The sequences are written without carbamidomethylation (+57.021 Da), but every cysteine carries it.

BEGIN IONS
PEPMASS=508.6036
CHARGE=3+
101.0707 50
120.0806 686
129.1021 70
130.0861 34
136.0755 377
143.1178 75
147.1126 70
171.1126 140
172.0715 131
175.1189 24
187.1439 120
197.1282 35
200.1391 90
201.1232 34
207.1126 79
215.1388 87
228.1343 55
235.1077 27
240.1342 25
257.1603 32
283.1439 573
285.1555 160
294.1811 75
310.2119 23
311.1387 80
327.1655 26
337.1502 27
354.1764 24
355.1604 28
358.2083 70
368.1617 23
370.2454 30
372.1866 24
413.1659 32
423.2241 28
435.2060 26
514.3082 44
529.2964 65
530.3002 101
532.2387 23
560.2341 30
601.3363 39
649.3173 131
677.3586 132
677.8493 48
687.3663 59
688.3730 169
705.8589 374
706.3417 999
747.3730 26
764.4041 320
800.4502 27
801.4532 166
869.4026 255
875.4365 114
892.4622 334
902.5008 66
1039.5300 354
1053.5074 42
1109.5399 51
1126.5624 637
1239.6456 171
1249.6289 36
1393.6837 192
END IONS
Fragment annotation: imm(Q) = 101.0707, imm(F) = 120.0806, y1-H2O = 129.1021, y1-NH3 = 130.0861, imm(Y) = 136.0755, a2 = 143.1178, y1 = 147.1126, b2 = 171.1126, int GN = 172.0715, int NL-CO = 200.1391, int LS = 201.1232, int SF-CO = 207.1126, int NL = 228.1343, int SF = 235.1077, a3 = 257.1603, b3 = 285.1555, y3 = 358.2083, int GNLS = 372.1866, y4 = 514.3082, y12^2 = 705.8589, y6-NH3 = 747.3730, y6 = 764.4041, y7-NH3 = 875.4365, y7 = 892.4622, y8 = 1039.5300, y9-NH3 = 1109.5399, y9 = 1126.5624, y10 = 1239.6456, y12-NH3 = 1393.6837
Interpretation: IGNLSFQSYRPNK
P(correct): 0.99
Modifications: none | Formula: C68H106N20O20 | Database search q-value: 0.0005 | Protein: Cytochrome f (petA, Q3C1I8) | Neutral mass: 1522.789 Da

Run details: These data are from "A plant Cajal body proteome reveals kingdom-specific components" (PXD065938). The specimen is from Nicotiana benthamiana. Conditions of this sample: material: leaf nuclear fractions and isolated Cajal bodies; extract: fluorescence-activated sorted nuclei and particles, crosslink reversed; method: label-free, Orbitrap Exploris 480, top20 HCD; pooled peak list. Peptides were produced with trypsin as the protease. The software merged each recognised isotope cluster into one peak at charge 1.